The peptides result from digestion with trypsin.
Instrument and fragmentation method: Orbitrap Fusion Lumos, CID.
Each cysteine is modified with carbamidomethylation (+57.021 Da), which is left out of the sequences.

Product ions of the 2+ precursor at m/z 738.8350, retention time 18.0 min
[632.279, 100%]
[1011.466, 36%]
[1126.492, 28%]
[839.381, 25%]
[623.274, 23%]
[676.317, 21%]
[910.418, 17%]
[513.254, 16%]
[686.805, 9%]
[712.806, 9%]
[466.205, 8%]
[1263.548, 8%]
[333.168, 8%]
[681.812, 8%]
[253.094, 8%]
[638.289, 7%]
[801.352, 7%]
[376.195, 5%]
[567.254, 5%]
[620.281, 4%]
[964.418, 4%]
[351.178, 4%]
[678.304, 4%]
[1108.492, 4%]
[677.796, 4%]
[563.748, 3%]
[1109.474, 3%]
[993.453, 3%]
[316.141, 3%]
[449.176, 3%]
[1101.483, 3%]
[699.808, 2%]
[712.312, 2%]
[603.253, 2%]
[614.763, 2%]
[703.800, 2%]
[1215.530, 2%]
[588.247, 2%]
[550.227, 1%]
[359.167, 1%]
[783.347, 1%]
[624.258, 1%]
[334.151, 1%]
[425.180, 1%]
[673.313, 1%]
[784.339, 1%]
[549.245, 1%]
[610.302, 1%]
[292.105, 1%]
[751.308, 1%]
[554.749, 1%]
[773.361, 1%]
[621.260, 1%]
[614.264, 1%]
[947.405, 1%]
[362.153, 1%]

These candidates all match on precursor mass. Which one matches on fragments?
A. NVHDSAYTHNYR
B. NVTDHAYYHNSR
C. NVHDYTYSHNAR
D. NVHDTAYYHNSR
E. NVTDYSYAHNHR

Selected: D, NVHDTAYYHNSR. Matches (b and y ions) = 8 for A, 14 for B, 8 for C, 19 for D and 3 for E.

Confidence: 0.99
Matched peaks: 376.195 -> y(3) | 513.254 -> y(4) | 676.317 -> y(5) | 839.381 -> y(6) | 910.418 -> y(7) | 1011.466 -> y(8) | 1126.492 -> y(9) | 563.748 -> y(9)++ | 1263.548 -> y(10) | 632.279 -> y(10)++ | 681.812 -> y(11)++ | 351.178 -> b(3) | 466.205 -> b(4) | 567.254 -> b(5) | 638.289 -> b(6) | 801.352 -> b(7) | 964.418 -> b(8) | 1101.483 -> b(9) | 1215.530 -> b(10) | 359.167 -> y(3)-NH3 | 993.453 -> y(8)-H2O | 1108.492 -> y(9)-H2O | 1109.474 -> y(9)-NH3 | 554.749 -> y(9)-H2O++ | 623.274 -> y(10)-H2O++ | 333.168 -> b(3)-H2O | 334.151 -> b(3)-NH3 | 449.176 -> b(4)-NH3 | 549.245 -> b(5)-H2O | 550.227 -> b(5)-NH3 | 620.281 -> b(6)-H2O | 621.260 -> b(6)-NH3 | 783.347 -> b(7)-H2O | 773.361 -> a(7) | 253.094 -> int(HD) | 425.180 -> int(HDTA)